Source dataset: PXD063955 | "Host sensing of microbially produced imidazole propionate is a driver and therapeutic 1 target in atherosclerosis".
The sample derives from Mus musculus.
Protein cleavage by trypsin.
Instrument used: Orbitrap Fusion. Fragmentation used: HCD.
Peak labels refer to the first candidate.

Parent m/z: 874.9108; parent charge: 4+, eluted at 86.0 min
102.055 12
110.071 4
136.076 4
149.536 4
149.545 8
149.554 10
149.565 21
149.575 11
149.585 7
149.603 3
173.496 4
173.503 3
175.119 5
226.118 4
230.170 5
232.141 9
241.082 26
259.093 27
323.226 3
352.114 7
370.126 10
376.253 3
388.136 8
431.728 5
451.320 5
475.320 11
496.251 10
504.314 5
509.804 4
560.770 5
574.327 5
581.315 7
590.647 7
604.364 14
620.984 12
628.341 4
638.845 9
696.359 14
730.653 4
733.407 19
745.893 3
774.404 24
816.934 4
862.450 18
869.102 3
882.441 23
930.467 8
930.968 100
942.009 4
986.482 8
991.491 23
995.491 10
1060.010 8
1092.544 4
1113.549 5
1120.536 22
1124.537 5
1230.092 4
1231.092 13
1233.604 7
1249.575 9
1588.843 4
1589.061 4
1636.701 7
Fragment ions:
ion	m/z
y1 +K[TMTpro]	451.320
y7^2+	509.804
y8^2+ +E	574.327
y9^2+ +E	638.845
y10^2+ +D	696.359
y11^2+ +V	745.893
y12^2+ +G	774.404
y14^2+ +SE	882.441
y15^2+ +P	930.968
y15^3+	620.984
y16^2+ +E	995.491
y17^2+ +E	1060.010
y18^2+ +E	1124.537
b2 +[TMTpro]-GL	475.320
b3 +E	604.364
b4 +E	733.407
b5 +E	862.450
b6 +E	991.491
b7 +E	1120.536
b8 +E	1249.575
b11 +EEE	1636.701
y16-H2O^2+	986.482
a7	1092.544
int. EE-H2O	241.082
int. EE	259.093
int. EEE-H2O	370.126
int. EEE	388.136
immonium E	102.055
Peptide call: [TMTpro]-GLEEEEEEEEEPSEGVDEERPEAGGK[TMTpro]
Certainty: 0.99
Other possibilities: none found
Formula: C132[13C]14H228N32[15N]4O62 | Calculated mass: 3495.6146 Da | Error: -0.1 ppm | Share of listed intensity explained: 67% | Backbone bonds with an ion: 18 of 25 | Source protein: GRB10-interacting GYF protein 1 (Gigyf1, Q99MR1) | Organism: Mus musculus | Measured neutral mass: 3495.614 Da | Residues whose order the peaks leave open: G1-L2, S13-E14, R20-G25